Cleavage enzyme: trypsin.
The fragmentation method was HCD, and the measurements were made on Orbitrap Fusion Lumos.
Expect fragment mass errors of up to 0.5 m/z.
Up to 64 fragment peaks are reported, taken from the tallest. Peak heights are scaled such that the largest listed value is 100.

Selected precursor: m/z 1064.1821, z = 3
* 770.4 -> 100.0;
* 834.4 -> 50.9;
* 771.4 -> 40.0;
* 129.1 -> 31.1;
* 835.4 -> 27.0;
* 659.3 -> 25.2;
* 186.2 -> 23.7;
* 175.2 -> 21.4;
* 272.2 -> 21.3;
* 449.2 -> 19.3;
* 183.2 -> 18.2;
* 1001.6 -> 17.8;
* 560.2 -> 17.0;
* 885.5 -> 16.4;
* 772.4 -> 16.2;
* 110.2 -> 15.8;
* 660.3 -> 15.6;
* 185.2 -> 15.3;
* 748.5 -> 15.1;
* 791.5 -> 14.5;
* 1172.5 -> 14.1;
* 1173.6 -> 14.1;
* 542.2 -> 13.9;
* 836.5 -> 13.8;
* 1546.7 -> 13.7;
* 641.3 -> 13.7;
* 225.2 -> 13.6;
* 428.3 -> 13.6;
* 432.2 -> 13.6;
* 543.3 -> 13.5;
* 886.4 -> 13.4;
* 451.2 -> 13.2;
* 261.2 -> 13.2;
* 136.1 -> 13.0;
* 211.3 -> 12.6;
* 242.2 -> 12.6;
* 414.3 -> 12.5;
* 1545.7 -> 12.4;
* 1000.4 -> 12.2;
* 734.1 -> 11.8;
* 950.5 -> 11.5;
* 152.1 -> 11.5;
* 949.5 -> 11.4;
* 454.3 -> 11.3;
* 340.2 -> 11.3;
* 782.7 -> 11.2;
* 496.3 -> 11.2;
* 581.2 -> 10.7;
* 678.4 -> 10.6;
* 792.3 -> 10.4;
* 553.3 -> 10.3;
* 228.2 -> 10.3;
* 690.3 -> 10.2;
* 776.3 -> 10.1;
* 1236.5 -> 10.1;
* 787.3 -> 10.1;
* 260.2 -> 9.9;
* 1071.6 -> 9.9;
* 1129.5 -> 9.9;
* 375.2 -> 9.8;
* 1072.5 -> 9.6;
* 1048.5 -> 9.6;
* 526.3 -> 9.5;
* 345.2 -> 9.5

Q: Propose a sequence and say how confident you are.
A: DSGDGKVQTLGAVEHSPLYTSVDPLQSM(ox)SR
How sure: very strong, 99%
Other possibilities: nothing close

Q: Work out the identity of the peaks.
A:
- imm H, 110.2
- imm Y, 136.1
- y1, 175.2
- b3, 260.2
- b4, 375.2
- b5, 432.2
- y4, 496.3
- b6-H2O, 542.2
- b6, 560.2
- b7-H2O, 641.3
- b7, 659.3
- b8-NH3, 770.4
- b8-NH3 13C, 771.4
- b8, 787.3
- b16^2+, 791.5
- y7, 834.4
- y7 13C, 835.4
- y8, 949.5
- b10, 1001.6
- y9, 1048.5
- b12, 1129.5
- y11, 1236.5

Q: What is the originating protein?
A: Metalloprotease TldD (tldD, P0AGG8), residues 102 to 131.